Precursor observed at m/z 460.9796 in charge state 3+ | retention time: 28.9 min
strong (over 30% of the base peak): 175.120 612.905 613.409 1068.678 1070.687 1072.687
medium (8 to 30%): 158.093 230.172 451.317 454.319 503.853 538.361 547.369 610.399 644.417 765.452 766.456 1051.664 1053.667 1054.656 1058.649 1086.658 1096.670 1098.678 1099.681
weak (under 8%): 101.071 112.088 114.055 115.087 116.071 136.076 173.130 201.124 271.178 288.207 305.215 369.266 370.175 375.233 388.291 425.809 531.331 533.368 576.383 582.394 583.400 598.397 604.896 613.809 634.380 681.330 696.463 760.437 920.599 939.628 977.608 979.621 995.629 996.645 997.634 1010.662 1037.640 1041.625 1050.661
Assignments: 175.120 y1 +R | 288.207 y2 +I | 531.331 y5 +GVS | 644.417 y6 +L | 369.266 b1++ +[+304.2071]-K[+304.2071] | 425.809 b2++ +L | 454.319 b3++ +G | 503.853 b4++ +V | 547.369 b5++ +S | 158.093 y1-NH3 | 271.178 y2-NH3 | 538.361 b5-H2O++ | 112.088 imm R-NH3 | 305.215 tag ion
Likeliest peptide: [+304.2071]-K[+304.2071]LGVSIR
Reliability: 98%
PTMs: a TMTpro tag on the N-terminus and a TMTpro tag on K1; Molecular formula: C50[13C]14H115N13[15N]4O15; Monoisotopic mass: 1379.9110 Da; Precursor error: +4.3 ppm; Backbone bonds with an ion: 6 of 6; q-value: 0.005; Neutral mass: 1379.917 Da

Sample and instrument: The sample was sourced from Mus musculus. The sample: material: medial prefrontal cortex. Enzyme: trypsin. Measured on Orbitrap Fusion Lumos.